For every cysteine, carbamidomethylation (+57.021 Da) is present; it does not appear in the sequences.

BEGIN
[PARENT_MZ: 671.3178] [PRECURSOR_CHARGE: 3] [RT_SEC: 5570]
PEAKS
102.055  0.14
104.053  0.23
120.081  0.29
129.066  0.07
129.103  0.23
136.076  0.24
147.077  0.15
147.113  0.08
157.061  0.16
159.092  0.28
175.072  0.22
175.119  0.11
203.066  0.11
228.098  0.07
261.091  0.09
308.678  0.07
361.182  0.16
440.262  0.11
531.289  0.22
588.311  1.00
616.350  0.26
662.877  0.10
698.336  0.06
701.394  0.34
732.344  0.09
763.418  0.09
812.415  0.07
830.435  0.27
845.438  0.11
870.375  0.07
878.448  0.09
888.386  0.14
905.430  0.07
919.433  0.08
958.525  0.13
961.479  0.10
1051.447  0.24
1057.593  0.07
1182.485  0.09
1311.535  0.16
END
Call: SSADAFHTAYMELGGLGER
Confidence: probable
Modified residues: none
Formula: C86H130N24O30S
Calculated mass: 2010.9105 Da
Precursor mass error: +10.4 ppm
Backbone bonds with an ion: 9 of 18
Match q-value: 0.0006
Protein match: Potassium-transporting ATPase alpha chain 2 (Atp12a, Q9Z1W8)
Protein positions: 544-562
Species: Mus musculus
Peak assignments: 102.055 [imm. E]; 104.053 [imm. M]; 120.081 [imm. F]; 136.076 [imm. Y]; 147.077 [a2]; 157.061 [b2-H2O]; 175.072 [b2]; 175.119 [y1]; 228.098 [b3-H2O]; 261.091 [int(ME)]; 361.182 [y3]; 531.289 [y5]; 588.311 [y6]; 701.394 [y7]; 830.435 [y8]; 870.375 [b9-H2O]; 888.386 [b9]; 919.433 [y17²⁺]; 961.479 [y9]; 1051.447 [b10]; 1182.485 [b11]; 1311.535 [b12]

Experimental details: Sample species: Mus musculus. The sample: genotype: wild type; health: healthy. Digestion was done with trypsin. Acquisition details: instrument Q Exactive HF-X, fragmentation HCD.